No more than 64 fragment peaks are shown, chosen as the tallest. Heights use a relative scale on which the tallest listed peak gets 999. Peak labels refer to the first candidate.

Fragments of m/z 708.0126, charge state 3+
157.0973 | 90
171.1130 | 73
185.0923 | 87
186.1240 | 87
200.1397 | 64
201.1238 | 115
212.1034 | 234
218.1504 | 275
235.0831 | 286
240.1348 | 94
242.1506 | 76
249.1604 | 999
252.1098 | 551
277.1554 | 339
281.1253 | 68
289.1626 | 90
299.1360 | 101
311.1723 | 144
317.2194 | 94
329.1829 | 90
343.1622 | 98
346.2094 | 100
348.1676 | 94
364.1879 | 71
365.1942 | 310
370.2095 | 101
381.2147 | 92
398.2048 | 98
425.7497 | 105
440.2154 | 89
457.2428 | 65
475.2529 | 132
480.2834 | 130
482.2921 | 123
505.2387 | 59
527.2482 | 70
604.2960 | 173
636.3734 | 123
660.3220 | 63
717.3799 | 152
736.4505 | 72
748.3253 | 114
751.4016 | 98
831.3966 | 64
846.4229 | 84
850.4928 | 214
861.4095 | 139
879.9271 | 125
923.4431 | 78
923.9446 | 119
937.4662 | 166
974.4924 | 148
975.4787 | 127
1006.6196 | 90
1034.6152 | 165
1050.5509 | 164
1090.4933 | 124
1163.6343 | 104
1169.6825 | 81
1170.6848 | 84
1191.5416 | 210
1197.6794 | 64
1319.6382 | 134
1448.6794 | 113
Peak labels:
157.0973 → internal SP-CO
185.0923 → internal SP
200.1397 → y2-H2O
201.1238 → y2-NH3
212.1034 → internal PN
218.1504 → y2
249.1604 → a2
277.1554 → b2
281.1253 → internal SPN-H2O
299.1360 → internal SPN
311.1723 → internal PNV
329.1829 → y3-NH3
343.1622 → internal NVE
346.2094 → y3
364.1879 → b3
398.2048 → internal SPNV
440.2154 → internal PNVE
457.2428 → y4-H2O
475.2529 → y4
604.2960 → y5
660.3220 → y11++
717.3799 → y6
831.3966 → y14++
846.4229 → y7
879.9271 → y15++
923.4431 → y16++
923.9446 → y16++ isotope
1090.4933 → y9
1191.5416 → y10
1319.6382 → y11
1448.6794 → y12
Matches:
- YLSPNVEKTDEELEEQAK [near certain, 99%]
Chemical formula: C91H144N22O36
Calculated monoisotopic mass: 2121.0114 Da
Backbone bonds with an ion: 13 of 17
Species: Fusobacterium nucleatum
Neutral mass: 2121.016 Da
Residues the ladder does not order: Y1-L2, N5-V6, D10-E11, A17-K18
Probable co-eluting peptide: LRVPGAAANLAYAK (2+, m/z 707.91): y3 381.2147, b8 736.4505, b9 850.4928, b11 1034.6152, b12 1197.6794

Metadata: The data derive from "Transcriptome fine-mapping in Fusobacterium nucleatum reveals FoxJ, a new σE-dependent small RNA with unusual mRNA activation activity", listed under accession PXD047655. Sample organism: Fusobacterium nucleatum subsp. nucleatum ATCC 23726. Experimental condition: strain: ATCC 23726; material: cells; genome: NZ_CP028109.1. The protease used was trypsin. Note that the data were acquired on Orbitrap Fusion with HCD fragmentation.